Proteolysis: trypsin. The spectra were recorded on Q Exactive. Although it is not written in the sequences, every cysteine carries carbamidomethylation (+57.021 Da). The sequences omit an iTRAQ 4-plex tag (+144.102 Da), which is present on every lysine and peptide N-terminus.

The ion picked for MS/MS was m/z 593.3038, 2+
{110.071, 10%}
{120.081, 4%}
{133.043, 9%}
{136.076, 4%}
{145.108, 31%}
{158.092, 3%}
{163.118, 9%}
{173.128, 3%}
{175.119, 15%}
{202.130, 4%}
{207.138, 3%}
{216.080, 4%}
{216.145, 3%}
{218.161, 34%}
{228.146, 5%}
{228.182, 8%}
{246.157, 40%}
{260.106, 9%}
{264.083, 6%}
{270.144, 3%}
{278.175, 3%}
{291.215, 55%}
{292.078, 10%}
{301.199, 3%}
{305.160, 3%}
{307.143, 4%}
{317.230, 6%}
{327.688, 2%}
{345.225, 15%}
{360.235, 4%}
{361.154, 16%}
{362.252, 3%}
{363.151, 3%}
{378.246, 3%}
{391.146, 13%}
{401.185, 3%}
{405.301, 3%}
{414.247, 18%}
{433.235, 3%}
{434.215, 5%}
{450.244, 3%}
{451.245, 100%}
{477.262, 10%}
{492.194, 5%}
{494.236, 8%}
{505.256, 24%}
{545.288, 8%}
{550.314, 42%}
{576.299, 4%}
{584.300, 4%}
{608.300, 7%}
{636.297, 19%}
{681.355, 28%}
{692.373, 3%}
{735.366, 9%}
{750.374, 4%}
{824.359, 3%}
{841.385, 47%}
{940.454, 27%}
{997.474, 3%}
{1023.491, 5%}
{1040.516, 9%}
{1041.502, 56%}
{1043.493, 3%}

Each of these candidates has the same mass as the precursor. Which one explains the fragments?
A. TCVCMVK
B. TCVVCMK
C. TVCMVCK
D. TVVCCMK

C; TVCMVCK. b and y ions matched: 5 for A, 5 for B, 11 for C and 5 for D.

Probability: 99%
Fragment matches:
133.04 → immonium C(cam)
145.11 → cleaved tag
218.16 → a1
246.16 → b1
260.11 → internal VC
264.08 → internal CM-CO
291.22 → y1
292.08 → internal CM
317.23 → a2
345.23 → b2
391.15 → internal VCM
433.24 → y2-H2O
434.22 → y2-NH3
451.25 → y2
477.26 → a3
505.26 → b3
550.31 → y3
584.30 → precursor-H2O 2+
608.30 → a4
636.30 → b4
681.36 → y4
735.37 → b5
824.36 → y5-NH3
841.39 → y5
940.45 → y6